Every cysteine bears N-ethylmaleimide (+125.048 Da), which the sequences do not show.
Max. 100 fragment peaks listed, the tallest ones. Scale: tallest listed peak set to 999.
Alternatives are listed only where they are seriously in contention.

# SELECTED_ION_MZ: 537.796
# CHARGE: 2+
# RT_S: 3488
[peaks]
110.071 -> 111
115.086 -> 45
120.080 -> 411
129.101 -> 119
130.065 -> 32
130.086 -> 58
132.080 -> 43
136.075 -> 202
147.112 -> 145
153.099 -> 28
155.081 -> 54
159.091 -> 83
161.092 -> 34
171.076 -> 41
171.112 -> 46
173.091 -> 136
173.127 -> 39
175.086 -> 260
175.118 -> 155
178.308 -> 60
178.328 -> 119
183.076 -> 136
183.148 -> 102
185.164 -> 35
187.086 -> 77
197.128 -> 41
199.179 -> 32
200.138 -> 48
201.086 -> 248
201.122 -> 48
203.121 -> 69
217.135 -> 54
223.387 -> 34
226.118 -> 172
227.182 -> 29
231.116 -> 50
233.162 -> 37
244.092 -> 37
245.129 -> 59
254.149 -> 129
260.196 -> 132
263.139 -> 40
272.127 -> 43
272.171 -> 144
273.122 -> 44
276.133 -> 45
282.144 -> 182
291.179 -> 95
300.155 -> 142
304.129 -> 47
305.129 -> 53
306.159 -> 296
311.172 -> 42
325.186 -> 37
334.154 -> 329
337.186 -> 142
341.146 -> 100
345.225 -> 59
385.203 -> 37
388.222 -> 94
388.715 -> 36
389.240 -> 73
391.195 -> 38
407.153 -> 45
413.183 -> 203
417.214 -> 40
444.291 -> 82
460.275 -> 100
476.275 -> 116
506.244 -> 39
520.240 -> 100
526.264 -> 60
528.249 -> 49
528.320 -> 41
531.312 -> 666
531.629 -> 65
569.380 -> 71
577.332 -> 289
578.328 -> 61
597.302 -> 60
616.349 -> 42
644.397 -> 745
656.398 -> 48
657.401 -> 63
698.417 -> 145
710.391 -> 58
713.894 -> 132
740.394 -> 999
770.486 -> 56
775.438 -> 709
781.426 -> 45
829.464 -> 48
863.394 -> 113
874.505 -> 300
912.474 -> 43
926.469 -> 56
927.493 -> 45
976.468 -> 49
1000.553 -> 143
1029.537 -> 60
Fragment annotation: [(129.10, "y1-H2O+"), (130.09, "y1-NH3+"), (147.11, "y1+"), (173.09, "a2+"), (183.08, "b2-H2O+"), (201.09, "b2+"), (260.20, "y2+"), (282.14, "b3-H2O+"), (300.16, "b3+"), (388.22, "y7++"), (389.24, "y3+"), (413.18, "b4-H2O+"), (460.28, "y4+"), (526.26, "b5-H2O+"), (531.31, "y5+"), (597.30, "b6-H2O+"), (644.40, "y6+"), (775.44, "y7+"), (874.51, "y8+")]
Candidate sequences:
- EAVMLAAELK, 0.99
Calculated mass: 1073.5791 Da
Explained intensity: 36%
Cleavages seen: 8 of 9
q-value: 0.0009
Observed mass: 1073.577 Da
Order taken from the database: E1-A2

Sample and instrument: Species listed for the study: Yarrowia lipolytica and Rhodotorula toruloides. Sample conditions: strain: IFO0880; material: cells; method: label-free data-dependent acquisition, Orbitrap Fusion Lumos. Digested with trypsin. Fragmentation by HCD.